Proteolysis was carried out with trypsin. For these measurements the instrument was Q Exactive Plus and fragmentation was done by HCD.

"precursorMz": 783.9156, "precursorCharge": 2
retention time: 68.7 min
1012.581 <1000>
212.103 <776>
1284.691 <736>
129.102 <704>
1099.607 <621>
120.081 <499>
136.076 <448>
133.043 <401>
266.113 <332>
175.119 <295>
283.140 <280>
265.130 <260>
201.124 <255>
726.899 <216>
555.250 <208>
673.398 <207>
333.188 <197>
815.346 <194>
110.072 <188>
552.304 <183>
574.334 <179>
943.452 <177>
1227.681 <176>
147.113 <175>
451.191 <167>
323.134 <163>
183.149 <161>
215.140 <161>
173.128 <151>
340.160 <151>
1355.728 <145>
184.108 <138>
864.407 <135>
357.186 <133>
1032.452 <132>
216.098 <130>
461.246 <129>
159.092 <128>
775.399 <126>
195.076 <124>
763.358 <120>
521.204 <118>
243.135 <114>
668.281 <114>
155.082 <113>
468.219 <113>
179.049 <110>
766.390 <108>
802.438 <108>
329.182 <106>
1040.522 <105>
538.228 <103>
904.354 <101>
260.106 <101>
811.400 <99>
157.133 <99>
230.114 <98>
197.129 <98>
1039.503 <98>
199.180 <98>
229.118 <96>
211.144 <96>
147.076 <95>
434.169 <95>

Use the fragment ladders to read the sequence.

Converting the precursor at m/z 783.9156 (2+) to neutral mass gives 1565.817 Da.

Stepping through the y ions from the C-terminus, beginning from water plus a proton (19.018):
y1 175.119: +156.101 = R
y3 333.188: +158.069 = a gap consistent with A + S, or G + T
y4 461.246: +128.058 = Q
y5 574.334: +113.088 = L/I
y6 673.398: +99.064 = V
y7 802.438: +129.040 = E
y9 1012.581: +210.143 = a gap consistent with L/I + P
y10 1099.607: +87.026 = S
y11 1227.681: +128.074 = Q
y12 1284.691: +57.010 = G
y13 1355.728: +71.037 = A
Final y -> MH+: 211.10 = a gap consistent with N + P

The b-ion series, read from the N-terminus, with a start of 1.007 (one proton):
b2 212.103: +211.096 = a gap consistent with N + P
b3 283.140: +71.037 = A
b4 340.160: +57.020 = G
b5 468.219: +128.059 = Q
b6 555.250: +87.031 = S

From these steps alone: [gap 211.096]AGQS[gap 210.143]EVLQ[gap 158.069]R. Mass does not tell L from I, so L stands for either.

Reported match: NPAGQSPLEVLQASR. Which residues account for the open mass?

NP accounts for the 211.096 gap (calc. 211.096).
PL accounts for the 210.143 gap (calc. 210.137).
AS accounts for the 158.069 gap (calc. 158.069).
Total: 1565.816 Da calculated, 1565.817 Da from the precursor.

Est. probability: 0.99
Ion assignments:
| m/z | ion |
|---|---|
| 175.119 | y1 |
| 183.149 | internal-PL-CO |
| 184.108 | a2 |
| 195.076 | b2-NH3 |
| 201.124 | internal-EV-CO |
| 211.144 | internal-PL |
| 212.103 | b2 |
| 215.140 | internal-LE-CO |
| 216.098 | internal-QS |
| 229.118 | internal-EV |
| 243.135 | internal-LE |
| 265.130 | b3-H2O |
| 266.113 | b3-NH3 |
| 283.140 | b3 |
| 323.134 | b4-NH3 |
| 333.188 | y3 |
| 340.160 | b4 |
| 451.191 | b5-NH3 |
| 461.246 | y4 |
| 468.219 | b5 |
| 538.228 | b6-NH3 |
| 555.250 | b6 |
| 574.334 | y5 |
| 673.398 | y6 |
| 726.899 | y14(2+) |
| 775.399 | prec-NH3(2+) |
| 802.438 | y7 |
| 1012.581 | y9 |
| 1099.607 | y10 |
| 1227.681 | y11 |
| 1284.691 | y12 |
| 1355.728 | y13 |